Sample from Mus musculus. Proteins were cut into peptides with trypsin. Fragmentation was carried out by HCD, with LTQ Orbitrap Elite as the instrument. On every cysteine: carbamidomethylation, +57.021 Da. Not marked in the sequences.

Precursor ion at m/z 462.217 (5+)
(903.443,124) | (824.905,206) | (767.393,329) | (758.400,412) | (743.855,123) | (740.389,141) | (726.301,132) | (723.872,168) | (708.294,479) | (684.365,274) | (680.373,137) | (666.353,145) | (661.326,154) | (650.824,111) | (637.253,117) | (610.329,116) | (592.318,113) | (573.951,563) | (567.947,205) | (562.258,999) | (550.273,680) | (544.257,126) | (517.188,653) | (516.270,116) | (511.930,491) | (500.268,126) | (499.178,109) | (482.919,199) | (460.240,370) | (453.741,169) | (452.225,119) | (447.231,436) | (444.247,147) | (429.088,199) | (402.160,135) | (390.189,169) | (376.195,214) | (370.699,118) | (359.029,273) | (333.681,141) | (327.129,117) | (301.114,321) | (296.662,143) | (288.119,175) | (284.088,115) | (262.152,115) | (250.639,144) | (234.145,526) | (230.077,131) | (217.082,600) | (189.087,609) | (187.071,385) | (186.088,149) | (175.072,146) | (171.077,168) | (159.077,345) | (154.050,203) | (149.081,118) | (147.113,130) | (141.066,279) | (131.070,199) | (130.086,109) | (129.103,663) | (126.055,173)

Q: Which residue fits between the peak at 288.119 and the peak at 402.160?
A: The gap equals 114.041 and corresponds to asparagine (N), which has a residue mass of 114.043.

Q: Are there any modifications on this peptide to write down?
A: Negative.

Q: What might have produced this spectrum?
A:
1) SEANDAADSSAKEKGEEKPESK 99%

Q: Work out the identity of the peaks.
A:
y15+++ 550.273
y1-H2O 129.103
b5 517.188
a2 189.087
b2 217.082
y16+++ 573.951
y2 234.145
y14+++ 511.930
int(DA) 187.071
y4 460.240
int(SA) 159.077
y14++ 767.393
int(AND) 301.114
int(SA-H2O) 141.066
y15++ 824.905
y13+++ 482.919
b3 288.119
y13++ 723.872
int(AN) 186.088
int(SS) 175.072
b4 402.160
int(ND) 230.077
y1 147.113
y8 903.443
y8++ 452.225
y9++ 516.270
y1-NH3 130.086
b5-H2O 499.178

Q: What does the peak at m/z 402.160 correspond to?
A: The signal at m/z 402.160 is annotated b4: the first 4 residues (SEAN), charge 1+.

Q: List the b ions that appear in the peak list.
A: b2, b3, b4 and b5.